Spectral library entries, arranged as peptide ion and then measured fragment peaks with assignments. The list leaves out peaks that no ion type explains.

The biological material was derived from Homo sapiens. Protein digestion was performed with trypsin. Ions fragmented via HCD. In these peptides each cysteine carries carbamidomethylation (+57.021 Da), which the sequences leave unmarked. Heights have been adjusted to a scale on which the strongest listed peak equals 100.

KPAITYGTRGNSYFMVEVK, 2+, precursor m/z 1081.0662
129.1032:17 "y1-H2O"
147.1137:18 "y1"
169.0983:16 "PA internal"
246.1830:31 "y2"
279.1829:17 "b3-H2O"
282.1823:9 "PAI internal"
297.1930:8 "b3"
357.2148:21 "y3-H2O"
375.2255:20 "y3"
474.2953:9 "y4"
605.3366:16 "y5"
705.3680:7 "b13++"
752.4100:15 "y6"
778.9017:27 "b14++"
844.4243:43 "b15++"
885.4490:7 "b16-NH3++"
893.9565:60 "b16++"
949.4679:7 "b17-H2O++"
949.9726:17 "b17-NH3++"
958.4813:100 "b17++"
1008.0118:47 "b18++"
1008.5147:67 "y18-NH3++"
1017.0142:24 "y18++"
1017.5214:40 "y18++ iso1"
1072.0553:36 "p-H2O++"
1072.5536:61 "p-NH3++"
1173.5751:8 "y10"
1487.7333:14 "y13"
1687.8439:7 "b15"
Conf.: 0.99

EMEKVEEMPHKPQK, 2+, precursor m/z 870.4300
129.1025:16 "y1-H2O"
226.1193:11 "PQ internal"
261.0932:7 "b2"
363.2129:11 "PHK internal"
372.1229:10 "b3-H2O"
372.2236:100 "y3"
390.1314:8 "b3"
500.3205:10 "y4"
599.2853:12 "b5-H2O"
617.2944:27 "b5"
675.8632:9 "y11++"
676.3591:12 "y11++ iso1"
734.4329:40 "y6"
861.4216:56 "p-H2O++"
1123.5522:36 "y9"
1222.6248:25 "y10"
1350.6248:11 "b11-H2O"
1368.6208:49 "b11"
Conf.: 0.99

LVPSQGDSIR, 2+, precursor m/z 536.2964
101.0715:4 "immonium Q"
157.0973:5 "PS-CO internal"
175.1191:4 "y1"
185.0923:9 "PS internal"
185.1650:26 "a2"
213.1599:8 "b2"
375.2357:5 "y3"
421.2119:5 "y8-H2O++"
421.7051:4 "y8-NH3++"
430.2166:100 "y8++"
547.2844:11 "y5"
675.3432:18 "y6"
762.3747:25 "y7"
859.4278:56 "y8"
Conf.: 0.99

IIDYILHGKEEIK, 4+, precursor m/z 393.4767
110.0713:29 "immonium H"
129.1024:37 "y1-H2O"
130.0865:27 "y1-NH3"
136.0759:65 "immonium Y"
147.1131:39 "y1"
199.1807:48 "a2"
201.1234:13 "ID-CO internal"
223.1556:8 "LH-CO internal"
227.1757:9 "b2"
229.1182:9 "ID internal"
249.1599:23 "YI-CO internal"
251.1028:100 "DY-CO internal"
251.1504:20 "LH internal"
260.1970:33 "y2"
277.1546:10 "YI internal"
279.0977:37 "DY internal"
364.2350:8 "ILH internal"
389.2396:8 "y3"
420.7324:60 "y7++"
477.2740:28 "y8++"
518.2818:10 "y4"
533.8168:18 "y9++"
672.8627:10 "y11++"
673.3618:12 "y11++ iso1"
703.3986:49 "y6"
840.4572:36 "y7"
953.5437:17 "y8"
Conf.: 0.99